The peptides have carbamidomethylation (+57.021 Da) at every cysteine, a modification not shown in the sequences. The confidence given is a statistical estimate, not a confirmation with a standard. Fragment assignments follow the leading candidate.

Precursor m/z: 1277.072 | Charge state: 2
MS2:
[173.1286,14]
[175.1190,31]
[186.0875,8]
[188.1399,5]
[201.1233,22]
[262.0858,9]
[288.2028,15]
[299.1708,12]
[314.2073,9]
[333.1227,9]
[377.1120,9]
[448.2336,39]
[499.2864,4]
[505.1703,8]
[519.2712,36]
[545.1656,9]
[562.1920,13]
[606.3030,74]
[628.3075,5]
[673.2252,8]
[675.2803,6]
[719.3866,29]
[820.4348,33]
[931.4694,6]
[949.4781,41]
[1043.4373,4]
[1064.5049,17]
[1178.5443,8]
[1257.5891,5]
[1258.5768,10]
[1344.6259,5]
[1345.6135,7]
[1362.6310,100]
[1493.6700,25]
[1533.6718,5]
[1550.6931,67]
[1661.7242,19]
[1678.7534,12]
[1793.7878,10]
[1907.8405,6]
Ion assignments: a2 at 173.1286, y1 at 175.1190, int(GQ) at 186.0875, b2 at 201.1233, int(M(+15.99)N) at 262.0858, y2 at 288.2028, int(LGQ) at 299.1708, b3 at 314.2073, int(GQM(+15.99)) at 333.1227, int(M(+15.99)ND) at 377.1120, y3 at 448.2336, b5 at 499.2864, int(QM(+15.99)ND) at 505.1703, y4 at 519.2712, y5 at 606.3030, b6-H2O at 628.3075, y6 at 719.3866, y7 at 820.4348, y8-H2O at 931.4694, y8 at 949.4781, b10-NH3 at 1043.4373, y9 at 1064.5049, y10 at 1178.5443, y11-H2O at 1257.5891, y11-NH3 at 1258.5768, y12-H2O at 1344.6259, y12-NH3 at 1345.6135, y12 at 1362.6310, y13 at 1493.6700, y14-NH3 at 1533.6718, y14 at 1550.6931, y15-NH3 at 1661.7242, y15 at 1678.7534, y16 at 1793.7878
Rank 1: SLLGQM(+15.99)NDQGMSPNDETLSACLR
Conf.: 99%
Modified residues: oxidation on M6
Elemental formula: C101H169N31O40S3
Calculated monoisotopic mass: 2552.1305 Da
Intensity explained: 94%
Bond coverage: 18 of 22
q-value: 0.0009
Neutral mass: 2552.129 Da
Order taken from the database: S1-L2, G4-Q5, M6-N7, S12-P13

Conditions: Species listed for the study: Spodoptera frugiperda and Trichoplusia ni. Sample details: strain: Sf21; material: cells; extract: tryptic peptides, high pH reversed-phase prefractionated; method: MaxQuant Andromeda peak list, HCD FTMS. Protein digestion was performed with trypsin. The peak lists were processed by MaxQuant, which moves fragments of known charge to their 1+ m/z.